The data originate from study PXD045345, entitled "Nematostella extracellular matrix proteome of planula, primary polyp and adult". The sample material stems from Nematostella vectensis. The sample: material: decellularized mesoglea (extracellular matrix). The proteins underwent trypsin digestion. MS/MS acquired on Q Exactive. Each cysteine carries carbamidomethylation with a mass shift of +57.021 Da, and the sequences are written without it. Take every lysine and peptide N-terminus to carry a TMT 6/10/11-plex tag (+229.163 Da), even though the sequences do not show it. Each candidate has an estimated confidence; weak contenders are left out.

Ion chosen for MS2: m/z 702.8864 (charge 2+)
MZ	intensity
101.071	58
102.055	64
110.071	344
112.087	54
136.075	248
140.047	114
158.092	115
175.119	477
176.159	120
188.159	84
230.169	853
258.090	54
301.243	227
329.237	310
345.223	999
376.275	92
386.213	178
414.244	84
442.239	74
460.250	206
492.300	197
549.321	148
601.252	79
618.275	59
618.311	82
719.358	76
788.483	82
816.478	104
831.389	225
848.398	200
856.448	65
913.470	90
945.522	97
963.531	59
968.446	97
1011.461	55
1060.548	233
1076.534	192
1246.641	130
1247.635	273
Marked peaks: 345.223 y3+, 230.169 whole tag, 175.119 y1+, 329.237 b1+, 136.075 imm. Y, 1060.548 b8+, 301.243 a1+, 460.250 y4+, 492.300 b2+, 1076.534 y10+, 549.321 b3+, 158.092 y1-NH3+, 816.478 b6+, 945.522 b7+, 913.470 y9+, 788.483 a6+, 442.239 y4-H2O+, 856.448 y8+, 102.055 imm. E, 112.087 imm. R-NH3
Rank 1: VYGPGIEN[Deamidated]GLR
ID confidence: very high, 99%
Precursor mass error: -2.1 ppm
Backbone bonds with an ion: 7 of 10
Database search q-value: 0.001
From protein: Calponin-homology (CH) domain-containing protein (NEMVEDRAFT_v1g240553, A7RTE6)
Protein positions: 1427-1437
Precursor neutral mass: 1403.758 Da
Order taken from the database: P4-I6, G9-L10